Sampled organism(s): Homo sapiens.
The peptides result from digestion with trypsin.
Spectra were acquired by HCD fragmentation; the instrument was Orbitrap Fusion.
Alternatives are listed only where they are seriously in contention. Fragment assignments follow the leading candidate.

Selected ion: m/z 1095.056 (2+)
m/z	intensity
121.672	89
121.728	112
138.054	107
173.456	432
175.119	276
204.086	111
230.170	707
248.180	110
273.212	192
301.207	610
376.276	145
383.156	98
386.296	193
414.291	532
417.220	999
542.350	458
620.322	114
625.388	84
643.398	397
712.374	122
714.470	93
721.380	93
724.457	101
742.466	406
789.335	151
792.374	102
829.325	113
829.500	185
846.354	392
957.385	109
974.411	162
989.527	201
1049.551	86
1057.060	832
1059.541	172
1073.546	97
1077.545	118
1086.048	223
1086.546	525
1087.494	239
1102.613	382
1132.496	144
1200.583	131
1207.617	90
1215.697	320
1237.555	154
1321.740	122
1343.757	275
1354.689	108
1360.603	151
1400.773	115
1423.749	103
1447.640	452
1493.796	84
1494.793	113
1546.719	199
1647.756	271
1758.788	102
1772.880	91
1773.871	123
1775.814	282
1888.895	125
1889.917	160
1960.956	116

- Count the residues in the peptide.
  It contains 18 residues.

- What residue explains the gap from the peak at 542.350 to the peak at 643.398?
  A gap of 101.048 fits threonine (T), residue mass 101.048.

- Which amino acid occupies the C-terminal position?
  Arginine, R.

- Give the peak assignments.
  * 175.119 = y1
* 417.220 = y4
* 789.335 = y7
* 846.354 = y8
* 974.411 = y9
* 1087.494 = y10
* 1200.583 = y11
* 1360.603 = y12
* 1447.640 = y13
* 1546.719 = y14
* 1647.756 = y15
* 1775.814 = y16
* 1888.895 = y17
* 301.207 = b1
* 414.291 = b2
* 542.350 = b3
* 643.398 = b4
* 742.466 = b5
* 829.500 = b6
* 989.527 = b7
* 1102.613 = b8
* 1215.697 = b9
* 1343.757 = b10
* 1400.773 = b11
* 1772.880 = b14
* 829.325 = y8-NH3
* 957.385 = y9-NH3
* 1758.788 = y16-NH3
* 625.388 = b4-H2O
* 724.457 = b5-H2O
* 273.212 = a1
* 386.296 = a2
* 714.470 = a5
* 1086.048 = prec-H2O 2+
* 1086.546 = prec-NH3 2+
* 230.170 = intact tag
* 1773.871 = b14 13C

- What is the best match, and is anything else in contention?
  [+229.1629]-AIQTVSC[+57.0215]LLQGPC[+57.0215]DAGNR
Confidence: firm, 99%

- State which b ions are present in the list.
  b1, b2, b3, b4, b5, b6, b7, b8, b9, b10, b11 and b14.

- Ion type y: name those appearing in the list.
  y1, y4, y7, y8, y9, y10, y11, y12, y13, y14, y15, y16 and y17.